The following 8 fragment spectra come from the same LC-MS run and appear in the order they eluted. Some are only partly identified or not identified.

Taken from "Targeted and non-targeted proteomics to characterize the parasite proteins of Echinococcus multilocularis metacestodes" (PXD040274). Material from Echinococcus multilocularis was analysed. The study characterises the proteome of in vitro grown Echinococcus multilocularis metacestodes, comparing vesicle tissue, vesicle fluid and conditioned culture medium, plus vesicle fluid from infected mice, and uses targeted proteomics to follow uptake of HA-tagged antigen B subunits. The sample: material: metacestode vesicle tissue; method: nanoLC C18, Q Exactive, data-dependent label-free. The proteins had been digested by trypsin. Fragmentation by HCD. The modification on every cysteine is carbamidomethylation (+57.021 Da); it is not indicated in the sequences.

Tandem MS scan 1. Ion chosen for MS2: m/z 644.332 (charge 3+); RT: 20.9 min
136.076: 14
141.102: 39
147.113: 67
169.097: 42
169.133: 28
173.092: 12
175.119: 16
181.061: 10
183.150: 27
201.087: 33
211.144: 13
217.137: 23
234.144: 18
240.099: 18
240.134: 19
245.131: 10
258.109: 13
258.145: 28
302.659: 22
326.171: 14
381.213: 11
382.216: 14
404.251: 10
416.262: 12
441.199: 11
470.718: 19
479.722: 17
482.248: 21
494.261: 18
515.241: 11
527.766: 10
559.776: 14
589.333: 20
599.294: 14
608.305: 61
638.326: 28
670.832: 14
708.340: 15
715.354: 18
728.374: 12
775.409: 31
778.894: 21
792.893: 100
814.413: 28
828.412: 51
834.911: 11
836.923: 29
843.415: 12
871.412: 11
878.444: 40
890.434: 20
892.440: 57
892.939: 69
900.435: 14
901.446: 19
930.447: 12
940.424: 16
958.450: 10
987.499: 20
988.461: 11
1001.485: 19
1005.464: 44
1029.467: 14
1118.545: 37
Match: LMAQRDEVQREVEAQK with an M+1 precursor
Match confidence: 75%
Runners-up: something unlisted, 25%
Observed mass: 1929.974 Da (M+1 peak)
Interpreted peaks: 147.113 (y1 +K), 494.261 (y8++), 245.131 (b2 +LM), 715.354 (b6), 728.374 (b12++), 792.893 (b13++ +E), 828.412 (b14++ +A), 892.440 (b15++ +Q), 258.145 (y2-NH3), 834.911 (y14-NH3++), 900.435 (y15-NH3++), 217.137 (a2), 638.326 (prec-NH3+++), 892.939 (b15++ 13C)

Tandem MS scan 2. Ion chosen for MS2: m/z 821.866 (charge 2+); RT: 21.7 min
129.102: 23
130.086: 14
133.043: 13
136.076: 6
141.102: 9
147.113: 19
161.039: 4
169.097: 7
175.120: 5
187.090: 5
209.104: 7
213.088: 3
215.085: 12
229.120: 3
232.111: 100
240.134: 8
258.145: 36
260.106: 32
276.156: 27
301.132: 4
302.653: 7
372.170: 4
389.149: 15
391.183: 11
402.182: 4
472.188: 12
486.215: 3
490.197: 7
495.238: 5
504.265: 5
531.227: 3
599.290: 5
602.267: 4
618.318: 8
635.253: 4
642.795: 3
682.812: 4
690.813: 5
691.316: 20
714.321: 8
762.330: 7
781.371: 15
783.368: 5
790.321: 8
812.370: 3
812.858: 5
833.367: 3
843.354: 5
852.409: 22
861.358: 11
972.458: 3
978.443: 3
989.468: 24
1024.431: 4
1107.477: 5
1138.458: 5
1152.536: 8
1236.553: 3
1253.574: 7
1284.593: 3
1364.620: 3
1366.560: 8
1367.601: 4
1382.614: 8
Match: CVETYHAYNLDEK with an M+1 precursor
Match confidence: 99%
Runners-up: -
Elemental formula: C71H104N18O25S
Monoisotopic mass: 1640.7141 Da
Observed mass: 1641.717 Da (M+1 peak)
Interpreted peaks: 147.113 (y1 +K), 276.156 (y2 +E), 391.183 (y3 +D), 504.265 (y4 +L), 618.318 (y5 +N), 781.371 (y6 +Y), 852.409 (y7 +A), 989.468 (y8 +H), 495.238 (y8++), 1152.536 (y9 +Y), 1253.574 (y10 +T), 1382.614 (y11 +E), 260.106 (b2 +CV), 389.149 (b3 +E), 490.197 (b4 +T), 790.321 (b6 +YH), 861.358 (b7 +A), 1024.431 (b8 +Y), 1138.458 (b9 +N), 1366.560 (b11 +LD), 129.102 (y1-H2O), 130.086 (y1-NH3), 258.145 (y2-H2O), 1236.553 (y10-NH3), 1364.620 (y11-H2O), 682.812 (y11-H2O++), 472.188 (b4-H2O), 635.253 (b5-H2O), 843.354 (b7-H2O), 133.043 (a1), 232.111 (a2), 762.330 (a6), 833.367 (a7), 812.370 (prec-H2O++), 812.858 (prec-NH3++), 209.104 (int. HA), 229.120 (int. VE), 301.132 (int. YH), 372.170 (int. YHA), 136.076 (immonium Y)

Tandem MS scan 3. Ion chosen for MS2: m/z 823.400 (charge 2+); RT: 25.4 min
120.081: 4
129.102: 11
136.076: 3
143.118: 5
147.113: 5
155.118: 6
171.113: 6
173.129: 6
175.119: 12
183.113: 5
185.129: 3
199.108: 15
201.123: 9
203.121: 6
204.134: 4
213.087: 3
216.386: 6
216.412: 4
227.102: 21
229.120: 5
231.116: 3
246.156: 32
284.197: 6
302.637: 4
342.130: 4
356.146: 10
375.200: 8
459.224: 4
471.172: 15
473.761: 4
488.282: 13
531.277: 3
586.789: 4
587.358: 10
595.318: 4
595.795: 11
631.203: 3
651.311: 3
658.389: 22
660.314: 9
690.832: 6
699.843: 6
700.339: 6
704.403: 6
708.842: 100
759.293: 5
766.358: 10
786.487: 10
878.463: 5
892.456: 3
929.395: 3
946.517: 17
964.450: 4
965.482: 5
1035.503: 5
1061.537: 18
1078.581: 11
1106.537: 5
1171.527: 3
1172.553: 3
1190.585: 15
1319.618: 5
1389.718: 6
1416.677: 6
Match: IDPEEDCKAVLEAR with an M+1 precursor
Match confidence: 99%
Runners-up: -
Elemental formula: C68H113N19O26S
Monoisotopic mass: 1643.7825 Da
Observed mass: 1644.785 Da (M+1 peak)
Interpreted peaks: 175.119 (y1 +R), 246.156 (y2 +A), 375.200 (y3 +E), 488.282 (y4 +L), 587.358 (y5 +V), 658.389 (y6 +A), 786.487 (y7 +K), 946.517 (y8 +C), 473.761 (y8++), 1061.537 (y9 +D), 531.277 (y9++), 1190.585 (y10 +E), 595.795 (y10++), 1319.618 (y11 +E), 660.314 (y11++), 1416.677 (y12 +P), 708.842 (y12++), 766.358 (y13++ +D), 229.120 (b2 +ID), 586.789 (y10-H2O++), 651.311 (y11-H2O++), 699.843 (y12-H2O++), 700.339 (y12-NH3++), 201.123 (a2), 143.118 (int. AV-CO), 171.113 (int. AV), 199.108 (int. PE-CO), 213.087 (int. DP), 227.102 (int. PE), 284.197 (int. AVL), 342.130 (int. DPE), 356.146 (int. PEE), 471.172 (int. DPEE), 631.203 (int. PEEDC), 759.293 (int. PEEDCK)

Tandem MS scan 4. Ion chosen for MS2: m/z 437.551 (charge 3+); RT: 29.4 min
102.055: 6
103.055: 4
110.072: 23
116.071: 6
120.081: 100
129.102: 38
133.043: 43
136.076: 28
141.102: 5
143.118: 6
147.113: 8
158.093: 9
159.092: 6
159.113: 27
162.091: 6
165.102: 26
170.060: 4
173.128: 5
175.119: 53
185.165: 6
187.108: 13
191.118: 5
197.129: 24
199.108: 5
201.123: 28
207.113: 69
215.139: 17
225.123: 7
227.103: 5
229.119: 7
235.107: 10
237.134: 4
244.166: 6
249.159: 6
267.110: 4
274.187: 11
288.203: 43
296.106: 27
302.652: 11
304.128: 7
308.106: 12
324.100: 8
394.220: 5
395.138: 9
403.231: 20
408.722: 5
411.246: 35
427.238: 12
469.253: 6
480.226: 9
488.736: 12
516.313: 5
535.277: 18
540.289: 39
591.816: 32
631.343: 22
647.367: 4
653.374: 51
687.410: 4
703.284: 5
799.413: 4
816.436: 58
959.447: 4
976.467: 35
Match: VSFCYLEHVR with an M+1 precursor
Match confidence: 99%
Runners-up: -
Elemental formula: C59H88N16O16S
Monoisotopic mass: 1308.6285 Da
Observed mass: 1309.631 Da (M+1 peak)
Interpreted peaks: 175.119 (y1 +R), 274.187 (y2 +V), 411.246 (y3 +H), 540.289 (y4 +E), 653.374 (y5 +L), 816.436 (y6 +Y), 408.722 (y6++), 976.467 (y7 +C), 488.736 (y7++), 187.108 (b2 +VS), 158.093 (y1-NH3), 394.220 (y3-NH3), 799.413 (y6-NH3), 959.447 (y7-NH3), 480.226 (y7-NH3++), 159.113 (a2), 207.113 (int. SF-CO), 235.107 (int. SF), 237.134 (int. HV), 267.110 (int. EH), 296.106 (int. CY-CO), 308.106 (int. FC), 324.100 (int. CY), 395.138 (int. SFC), 102.055 (immonium E), 110.072 (immonium H), 120.081 (immonium F), 133.043 (immonium C(cam)), 136.076 (immonium Y)

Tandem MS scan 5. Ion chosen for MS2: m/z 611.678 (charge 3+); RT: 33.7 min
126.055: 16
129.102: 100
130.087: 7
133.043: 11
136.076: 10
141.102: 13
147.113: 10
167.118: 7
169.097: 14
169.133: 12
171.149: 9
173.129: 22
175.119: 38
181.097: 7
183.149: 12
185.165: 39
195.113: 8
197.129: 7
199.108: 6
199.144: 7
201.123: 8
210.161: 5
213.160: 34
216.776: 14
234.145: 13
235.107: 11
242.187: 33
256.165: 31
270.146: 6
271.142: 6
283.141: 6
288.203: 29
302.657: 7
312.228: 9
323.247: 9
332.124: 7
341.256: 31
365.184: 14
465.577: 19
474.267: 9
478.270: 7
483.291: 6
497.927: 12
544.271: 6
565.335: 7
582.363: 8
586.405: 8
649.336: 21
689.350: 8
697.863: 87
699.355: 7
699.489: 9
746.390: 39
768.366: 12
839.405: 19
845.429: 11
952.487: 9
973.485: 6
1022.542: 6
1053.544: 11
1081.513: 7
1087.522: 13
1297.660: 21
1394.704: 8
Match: LKVPPPINQFSHALDR with an M+1 precursor
Match confidence: 99%
Runners-up: -
Elemental formula: C84H134N24O22
Monoisotopic mass: 1831.0105 Da
Observed mass: 1832.012 Da (M+1 peak)
Interpreted peaks: 175.119 (y1 +R), 474.267 (y4 +ALD), 845.429 (y7 +FSH), 973.485 (y8 +Q), 1087.522 (y9 +N), 544.271 (y9++), 1297.660 (y11 +PI), 649.336 (y11++), 1394.704 (y12 +P), 697.863 (y12++), 746.390 (y13++ +P), 497.927 (y13+++), 242.187 (b2 +LK), 341.256 (b3 +V), 689.350 (y12-NH3++), 323.247 (b3-H2O)

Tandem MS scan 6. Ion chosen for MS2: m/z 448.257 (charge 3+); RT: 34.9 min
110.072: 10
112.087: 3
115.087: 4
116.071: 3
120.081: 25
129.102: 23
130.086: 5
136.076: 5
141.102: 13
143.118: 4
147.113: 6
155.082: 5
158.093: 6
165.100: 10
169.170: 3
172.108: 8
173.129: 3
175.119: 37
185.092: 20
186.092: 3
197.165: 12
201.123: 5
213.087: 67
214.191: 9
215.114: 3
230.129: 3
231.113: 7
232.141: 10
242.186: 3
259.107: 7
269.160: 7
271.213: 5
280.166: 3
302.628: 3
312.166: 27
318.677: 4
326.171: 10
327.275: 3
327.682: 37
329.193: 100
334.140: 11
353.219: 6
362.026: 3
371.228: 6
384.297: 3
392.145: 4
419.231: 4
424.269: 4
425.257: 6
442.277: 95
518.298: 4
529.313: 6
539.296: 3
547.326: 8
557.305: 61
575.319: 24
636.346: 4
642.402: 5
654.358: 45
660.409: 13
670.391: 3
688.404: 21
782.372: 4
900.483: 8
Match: KIEFGLPDLPGR with an M+1 precursor
Match confidence: 99%
Runners-up: -
Elemental formula: C62H100N16O17
Monoisotopic mass: 1340.7452 Da
Observed mass: 1341.749 Da (M+1 peak)
Interpreted peaks: 175.119 (y1 +R), 232.141 (y2 +G), 329.193 (y3 +P), 165.100 (y3++), 442.277 (y4 +L), 557.305 (y5 +D), 654.358 (y6 +P), 327.682 (y6++), 242.186 (b2 +KI), 371.228 (b3 +E), 518.298 (b4 +F), 575.319 (b5 +G), 688.404 (b6 +L), 900.483 (b8 +PD), 158.093 (y1-NH3), 215.114 (y2-NH3), 312.166 (y3-NH3), 424.269 (y4-H2O), 539.296 (y5-H2O), 636.346 (y6-H2O), 318.677 (y6-H2O++), 353.219 (b3-H2O), 670.391 (b6-H2O), 214.191 (a2), 547.326 (a5), 660.409 (a6), 155.082 (int. PG), 185.092 (int. PD-CO), 213.087 (int. PD), 326.171 (int. LPD), 334.140 (int. EFG), 112.087 (immonium R-NH3), 120.081 (immonium F)

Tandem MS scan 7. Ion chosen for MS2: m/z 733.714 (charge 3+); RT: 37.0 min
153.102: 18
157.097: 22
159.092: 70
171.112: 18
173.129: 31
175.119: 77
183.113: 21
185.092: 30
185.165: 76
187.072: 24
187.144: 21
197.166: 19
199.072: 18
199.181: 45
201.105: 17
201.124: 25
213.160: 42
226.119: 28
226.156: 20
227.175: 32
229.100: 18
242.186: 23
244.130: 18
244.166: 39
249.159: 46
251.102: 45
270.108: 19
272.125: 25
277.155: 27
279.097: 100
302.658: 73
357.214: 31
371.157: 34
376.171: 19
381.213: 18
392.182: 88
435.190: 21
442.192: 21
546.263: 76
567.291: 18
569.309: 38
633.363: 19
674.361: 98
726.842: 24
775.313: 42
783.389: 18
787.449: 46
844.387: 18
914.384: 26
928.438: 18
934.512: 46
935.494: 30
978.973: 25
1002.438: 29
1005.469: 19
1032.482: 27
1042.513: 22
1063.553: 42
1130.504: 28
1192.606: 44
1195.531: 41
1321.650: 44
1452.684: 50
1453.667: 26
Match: IKDYLLMEEEFIKNQER with an M+1 precursor
Match confidence: 99%
Runners-up: -
Elemental formula: C98H156N24O31S
Monoisotopic mass: 2197.1089 Da
Observed mass: 2198.120 Da (M+1 peak)
Interpreted peaks: 175.119 (y1 +R), 546.263 (y4 +NQE), 674.361 (y5 +K), 787.449 (y6 +I), 934.512 (y7 +F), 1063.553 (y8 +E), 1192.606 (y9 +E), 1321.650 (y10 +E), 1452.684 (y11 +M), 726.842 (y11++), 783.389 (y12++ +L), 978.973 (y15++ +DYL), 242.186 (b2 +IK), 357.214 (b3 +D), 633.363 (b5 +YL), 392.182 (int. DYL)

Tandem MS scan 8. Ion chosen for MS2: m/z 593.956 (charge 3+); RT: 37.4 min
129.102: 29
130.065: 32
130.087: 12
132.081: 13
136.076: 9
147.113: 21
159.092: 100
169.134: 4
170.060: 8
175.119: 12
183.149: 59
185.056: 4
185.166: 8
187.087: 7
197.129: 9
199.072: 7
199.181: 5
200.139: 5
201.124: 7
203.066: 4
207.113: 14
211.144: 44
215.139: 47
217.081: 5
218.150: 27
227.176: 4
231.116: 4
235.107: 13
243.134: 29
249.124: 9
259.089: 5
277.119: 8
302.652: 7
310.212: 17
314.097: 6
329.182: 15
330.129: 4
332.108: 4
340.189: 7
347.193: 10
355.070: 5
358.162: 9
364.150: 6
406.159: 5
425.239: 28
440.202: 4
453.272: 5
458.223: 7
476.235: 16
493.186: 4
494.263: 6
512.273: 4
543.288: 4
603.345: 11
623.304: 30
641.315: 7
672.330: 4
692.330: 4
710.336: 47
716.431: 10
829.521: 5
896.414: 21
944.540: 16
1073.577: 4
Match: IEPIVDSEWSFEEAK with an M+1 precursor
Match confidence: 99%
Runners-up: -
Elemental formula: C81H119N17O28
Monoisotopic mass: 1777.8410 Da
Observed mass: 1778.846 Da (M+1 peak)
Interpreted peaks: 147.113 (y1 +K), 218.150 (y2 +A), 347.193 (y3 +E), 476.235 (y4 +E), 623.304 (y5 +F), 710.336 (y6 +S), 896.414 (y7 +W), 243.134 (b2 +IE), 340.189 (b3 +P), 453.272 (b4 +I), 129.102 (y1-H2O), 130.087 (y1-NH3), 200.139 (y2-H2O), 201.124 (y2-NH3), 329.182 (y3-H2O), 458.223 (y4-H2O), 692.330 (y6-H2O), 440.202 (y7-NH3++), 215.139 (a2), 183.149 (int. PI-CO), 185.056 (int. DS-H2O), 199.072 (int. SE-H2O), 203.066 (int. DS), 207.113 (int. SF-CO), 211.144 (int. PI), 217.081 (int. SE), 235.107 (int. SF), 249.124 (int. FE-CO), 277.119 (int. FE), 310.212 (int. PIV), 314.097 (int. DSE-H2O), 330.129 (int. EEA), 332.108 (int. DSE), 364.150 (int. SFE), 406.159 (int. FEE), 425.239 (int. PIVD), 512.273 (int. PIVDS), 641.315 (int. PIVDSE), 159.092 (immonium W)